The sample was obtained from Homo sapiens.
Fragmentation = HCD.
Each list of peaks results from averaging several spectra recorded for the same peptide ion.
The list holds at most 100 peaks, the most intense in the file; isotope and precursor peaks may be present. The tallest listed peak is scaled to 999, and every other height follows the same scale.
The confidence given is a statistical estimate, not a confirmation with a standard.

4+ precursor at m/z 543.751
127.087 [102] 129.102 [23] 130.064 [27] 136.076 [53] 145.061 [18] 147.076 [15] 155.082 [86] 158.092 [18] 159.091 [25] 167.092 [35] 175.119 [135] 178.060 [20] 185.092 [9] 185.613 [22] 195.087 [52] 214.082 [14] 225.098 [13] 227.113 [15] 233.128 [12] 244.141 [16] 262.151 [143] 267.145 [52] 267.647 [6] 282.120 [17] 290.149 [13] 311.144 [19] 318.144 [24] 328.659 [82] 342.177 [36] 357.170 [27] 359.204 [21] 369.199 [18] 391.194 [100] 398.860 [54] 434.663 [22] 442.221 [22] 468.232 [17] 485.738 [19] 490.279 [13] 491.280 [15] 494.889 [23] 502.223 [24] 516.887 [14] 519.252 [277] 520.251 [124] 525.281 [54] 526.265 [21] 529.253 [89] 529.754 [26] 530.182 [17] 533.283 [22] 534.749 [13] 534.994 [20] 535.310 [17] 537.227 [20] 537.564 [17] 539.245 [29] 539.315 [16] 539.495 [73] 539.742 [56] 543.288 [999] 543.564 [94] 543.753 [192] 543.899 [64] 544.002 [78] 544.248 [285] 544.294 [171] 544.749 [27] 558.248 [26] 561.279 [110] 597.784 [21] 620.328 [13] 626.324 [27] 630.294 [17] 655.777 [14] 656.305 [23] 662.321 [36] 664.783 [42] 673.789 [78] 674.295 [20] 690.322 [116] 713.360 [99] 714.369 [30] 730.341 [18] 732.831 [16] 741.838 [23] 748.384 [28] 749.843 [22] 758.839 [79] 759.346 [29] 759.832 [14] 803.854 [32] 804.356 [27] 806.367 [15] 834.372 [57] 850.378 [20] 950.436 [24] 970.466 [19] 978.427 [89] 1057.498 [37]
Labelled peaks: 127.087 is internal GP-CO; 136.076 is immonium Y; 145.061 is internal SG; 155.082 is internal GP; 158.092 is y1-NH3; 167.092 is internal GH-CO; 175.119 is y1; 195.087 is internal GH; 225.098 is internal HS; 227.113 is b2-NH3; 244.141 is b2; 262.151 is y2; 282.120 is internal SGH; 318.144 is internal GPY; 328.659 is y5 2+; 357.170 is y6 2+; 391.194 is y3; 398.860 is y11 3+; 442.221 is y8 2+; 485.738 is y9 2+; 494.889 is y15 3+; 502.223 is y4-NH3; 519.252 is y4; 520.251 is y4 13C; 529.253 is y10 2+; 529.754 is y10 2+ 13C; 533.283 is a5; 539.245 is precursor-H2O 4+; 539.495 is precursor-NH3 4+; 539.742 is precursor-NH3 4+ 13C; 543.753 is precursor 4+; 544.002 is precursor 4+ 13C; 558.248 is b11 2+; 561.279 is b5; 597.784 is y11 2+; 656.305 is y5; 662.321 is a6; 664.783 is b14-H2O 2+; 673.789 is b14 2+; 674.295 is b14 2+ 13C; 690.322 is b6; 730.341 is b15 2+; 732.831 is y15-H2O 2+; 741.838 is y15 2+; 749.843 is b16-H2O 2+; 758.839 is b16 2+; 759.346 is b16 2+ 13C; 806.367 is y16 2+; 834.372 is b8; 950.436 is a10; 970.466 is y9; 978.427 is b10; 1057.498 is y10
Proposed peptides:
1. SRGPYESGSGHSSGLGHQESR (confident)
Molecular formula: C87H134N32O34 | Intensity explained: 53% | Cleavages seen: 15 of 20 | Protein: Hornerin (HRNR, Q86YZ3) | Position in protein: 570-590 | Species: Homo sapiens | Order not shown by the fragments: S1-R2, G3-Y5, S7-G8, S9-G10